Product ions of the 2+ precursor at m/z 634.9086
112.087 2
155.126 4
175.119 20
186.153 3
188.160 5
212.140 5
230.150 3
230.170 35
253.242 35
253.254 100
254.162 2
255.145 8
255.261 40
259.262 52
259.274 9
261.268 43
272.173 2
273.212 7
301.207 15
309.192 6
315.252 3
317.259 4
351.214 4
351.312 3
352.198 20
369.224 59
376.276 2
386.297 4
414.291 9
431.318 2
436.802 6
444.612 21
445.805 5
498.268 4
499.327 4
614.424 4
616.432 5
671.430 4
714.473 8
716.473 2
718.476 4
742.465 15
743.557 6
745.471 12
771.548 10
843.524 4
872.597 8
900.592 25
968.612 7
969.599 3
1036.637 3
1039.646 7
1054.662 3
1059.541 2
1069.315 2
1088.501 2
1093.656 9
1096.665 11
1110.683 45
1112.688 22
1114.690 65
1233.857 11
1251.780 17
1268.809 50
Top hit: [+229.1629]-ALK[+229.1629]EPPR - 0.99
Molecular formula: C52[13C]8H103N13[15N]2O14; Intensity explained: 33%; Backbone bonds with an ion: 6 of 6; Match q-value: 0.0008; Taxon: Mytilus galloprovincialis
Labelled peaks: imm(R-NH3) = 112.087; y1 = 175.119; cleaved tag = 230.170; y2-H2O = 254.162; y2-NH3 = 255.145; y2 = 272.173; a1 = 273.212; b1 = 301.207; y3-H2O = 351.214; y3-NH3 = 352.198; y3 = 369.224; a2 = 386.297; b2 = 414.291; y4 = 498.268; b5 2+ = 499.327; a3 = 743.557; b3 = 771.548; a4 = 872.597; b4 = 900.592; y6 = 968.612; precursor = 1268.809

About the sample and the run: The biological material was derived from Mytilus galloprovincialis. The sample: material: oocytes; multiplexed conditions: seawater control, DMSO 1.5 M, ethylene glycol 1.5 M, each cryoprotectant with flash freezing or monitored slow freezing; fraction: 6. Digestion was done with trypsin. Instrument | LTQ Orbitrap Elite.